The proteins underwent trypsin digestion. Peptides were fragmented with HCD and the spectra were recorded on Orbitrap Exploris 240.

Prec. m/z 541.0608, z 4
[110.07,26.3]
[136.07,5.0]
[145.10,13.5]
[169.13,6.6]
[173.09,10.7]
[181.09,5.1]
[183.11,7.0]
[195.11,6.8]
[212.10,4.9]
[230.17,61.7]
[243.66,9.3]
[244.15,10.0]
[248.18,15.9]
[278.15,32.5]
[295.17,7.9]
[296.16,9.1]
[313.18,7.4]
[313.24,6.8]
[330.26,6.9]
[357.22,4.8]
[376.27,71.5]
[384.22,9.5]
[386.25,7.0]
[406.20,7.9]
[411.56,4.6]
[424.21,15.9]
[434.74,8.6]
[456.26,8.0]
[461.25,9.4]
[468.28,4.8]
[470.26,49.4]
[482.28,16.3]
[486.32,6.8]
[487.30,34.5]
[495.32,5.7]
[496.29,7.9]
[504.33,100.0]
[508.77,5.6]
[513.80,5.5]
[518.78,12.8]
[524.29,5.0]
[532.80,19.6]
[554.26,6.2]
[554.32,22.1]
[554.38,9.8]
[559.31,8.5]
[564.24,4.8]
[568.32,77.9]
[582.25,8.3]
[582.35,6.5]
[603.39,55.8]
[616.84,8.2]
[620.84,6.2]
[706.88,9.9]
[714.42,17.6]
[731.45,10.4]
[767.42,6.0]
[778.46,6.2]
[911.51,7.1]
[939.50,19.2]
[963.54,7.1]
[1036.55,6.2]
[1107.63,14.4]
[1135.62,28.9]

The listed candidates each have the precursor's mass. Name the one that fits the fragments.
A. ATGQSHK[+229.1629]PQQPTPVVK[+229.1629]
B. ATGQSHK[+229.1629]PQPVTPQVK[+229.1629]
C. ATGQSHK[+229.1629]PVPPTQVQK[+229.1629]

Answer: C

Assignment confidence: near certain
Matched peaks: imm(H) (110.07), a(2) (145.10), b(2) (173.09), int(PP) (195.11), b(3)-H2O (212.10), tag ion (230.17), y(2)-NH3^2 (244.15), int(PPT-H2O) (278.15), int(PPT) (296.16), y(1) (376.27), b(10)^3 (411.56), int(PPTQ) (424.21), b(7)-H2O^2 (461.25), b(7)^2 (470.26), y(2)-H2O (486.32), y(2)-NH3 (487.30), int(HK[+229.1629]) (495.32), y(2) (504.33), y(7)^2 (513.80), b(8)^2 (518.78), a(6) (554.26), int(K[+229.1629]PV) (554.38), b(9)-H2O^2 (559.31), b(6)-H2O (564.24), b(9)^2 (568.32), b(6) (582.25), int(SHK[+229.1629]) (582.35), y(3) (603.39), b(10)^2 (616.84), b(12)-H2O^2 (706.88), y(4)-NH3 (714.42), y(4) (731.45), a(7) (911.51), b(7) (939.50), b(8) (1036.55), a(9) (1107.63), b(9) (1135.62)